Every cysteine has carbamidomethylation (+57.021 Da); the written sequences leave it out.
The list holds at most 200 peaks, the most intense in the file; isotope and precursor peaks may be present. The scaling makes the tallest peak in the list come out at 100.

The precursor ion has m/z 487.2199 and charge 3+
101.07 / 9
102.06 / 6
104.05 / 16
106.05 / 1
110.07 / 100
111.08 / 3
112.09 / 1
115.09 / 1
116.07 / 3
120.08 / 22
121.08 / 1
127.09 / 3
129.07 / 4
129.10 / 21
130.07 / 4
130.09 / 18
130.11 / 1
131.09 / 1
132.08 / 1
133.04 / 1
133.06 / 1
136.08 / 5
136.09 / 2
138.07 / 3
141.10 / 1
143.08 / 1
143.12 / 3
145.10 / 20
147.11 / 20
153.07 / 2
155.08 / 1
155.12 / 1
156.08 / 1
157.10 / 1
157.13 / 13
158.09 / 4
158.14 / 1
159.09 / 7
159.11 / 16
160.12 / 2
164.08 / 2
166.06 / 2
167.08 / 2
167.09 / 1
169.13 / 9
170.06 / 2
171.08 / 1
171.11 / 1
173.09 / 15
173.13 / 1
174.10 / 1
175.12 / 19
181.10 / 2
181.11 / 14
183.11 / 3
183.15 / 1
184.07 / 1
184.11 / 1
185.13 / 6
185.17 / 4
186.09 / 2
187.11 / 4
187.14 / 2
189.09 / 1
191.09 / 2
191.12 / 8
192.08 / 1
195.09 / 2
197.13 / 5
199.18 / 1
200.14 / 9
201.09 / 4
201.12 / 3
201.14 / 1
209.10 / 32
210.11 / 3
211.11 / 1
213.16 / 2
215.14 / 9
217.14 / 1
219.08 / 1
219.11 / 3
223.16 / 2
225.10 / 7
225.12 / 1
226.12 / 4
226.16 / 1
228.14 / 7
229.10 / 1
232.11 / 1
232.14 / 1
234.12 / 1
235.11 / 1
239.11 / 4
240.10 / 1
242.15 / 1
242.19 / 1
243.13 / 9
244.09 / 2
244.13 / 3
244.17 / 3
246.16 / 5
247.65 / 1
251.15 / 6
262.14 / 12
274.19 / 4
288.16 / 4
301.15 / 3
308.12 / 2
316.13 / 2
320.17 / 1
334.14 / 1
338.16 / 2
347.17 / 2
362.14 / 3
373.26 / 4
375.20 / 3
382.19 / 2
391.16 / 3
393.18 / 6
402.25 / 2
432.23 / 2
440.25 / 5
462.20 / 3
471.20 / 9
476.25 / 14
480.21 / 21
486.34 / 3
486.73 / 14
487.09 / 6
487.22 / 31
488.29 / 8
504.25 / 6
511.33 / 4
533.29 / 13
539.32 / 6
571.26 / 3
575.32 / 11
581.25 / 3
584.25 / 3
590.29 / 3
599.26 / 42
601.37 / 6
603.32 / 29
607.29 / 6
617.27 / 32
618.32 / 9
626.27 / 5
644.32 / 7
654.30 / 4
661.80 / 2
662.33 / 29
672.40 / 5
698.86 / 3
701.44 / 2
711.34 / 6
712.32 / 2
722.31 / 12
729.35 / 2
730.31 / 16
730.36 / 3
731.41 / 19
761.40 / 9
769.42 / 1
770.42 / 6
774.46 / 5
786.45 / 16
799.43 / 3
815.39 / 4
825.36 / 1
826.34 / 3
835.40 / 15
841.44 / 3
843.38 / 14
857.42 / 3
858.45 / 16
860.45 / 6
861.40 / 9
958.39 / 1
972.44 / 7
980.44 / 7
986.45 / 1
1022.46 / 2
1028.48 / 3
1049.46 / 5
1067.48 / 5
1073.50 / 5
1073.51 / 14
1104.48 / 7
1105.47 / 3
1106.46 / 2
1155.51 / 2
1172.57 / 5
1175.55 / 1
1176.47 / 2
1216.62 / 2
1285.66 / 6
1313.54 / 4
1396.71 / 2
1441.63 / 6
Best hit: HAFDQMLHSMDK
ID confidence: 99%
Modified residues: none; Elemental formula: C62H94N18O19S2; Theoretical neutral mass: 1458.6384 Da; Backbone bonds with an ion: 11 of 11; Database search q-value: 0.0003; Observed mass: 1458.638 Da; Residues the ladder does not order: none
Explained peaks: y1 (147.11); y2 (262.14); y3 (393.18); y4 (480.21); y5 (617.27); y6 (730.36); y7 (861.40); y9 (1104.48); y10^2 (626.27); y11^2 (661.80); b2 (209.10); b4 (471.20); b5 (599.26); b7 (843.38); b8 (980.44); b9 (1067.48); b11 (1313.54); y1-H2O (129.10); y1-NH3 (130.09); y2-H2O (244.13); y4-H2O (462.20); b3-H2O (338.16); b5-H2O (581.25); b9-H2O (1049.46); a2 (181.11); a5 (571.26); a7 (815.39); precursor^3 (487.22); SM-CO internal (191.09); AF-CO internal (191.12); SM internal (219.08); AF internal (219.11); LH-CO internal (223.16); HS internal (225.10); DQ internal (244.09); LH internal (251.15); AFD internal (334.14); MLH internal (382.19); FDQ internal (391.16); imm(Q) (101.07); imm(M) (104.05); imm(H) (110.07); imm(F) (120.08); imm(H) isotope (111.08); imm(F) isotope (121.08); y1-H2O isotope (130.11); y1-NH3 isotope (131.09); b2 isotope (210.11); b2 2nd isotope (211.11)

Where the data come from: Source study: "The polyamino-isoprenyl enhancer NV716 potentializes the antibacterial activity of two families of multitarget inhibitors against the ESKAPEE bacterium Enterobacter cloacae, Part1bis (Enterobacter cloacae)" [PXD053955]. The origin of the sample is Enterobacter cloacae. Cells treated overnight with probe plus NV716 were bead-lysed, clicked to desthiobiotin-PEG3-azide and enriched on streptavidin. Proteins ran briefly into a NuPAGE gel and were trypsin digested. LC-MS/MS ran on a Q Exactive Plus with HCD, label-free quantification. Sample conditions: strain: ATCC 23355; material: cell lysate; extract: streptavidin enrichment of click-labelled proteins. Protein digestion was performed with trypsin. Analysis was carried out on Q Exactive Plus. Note that fragments of known charge are reported as if singly charged.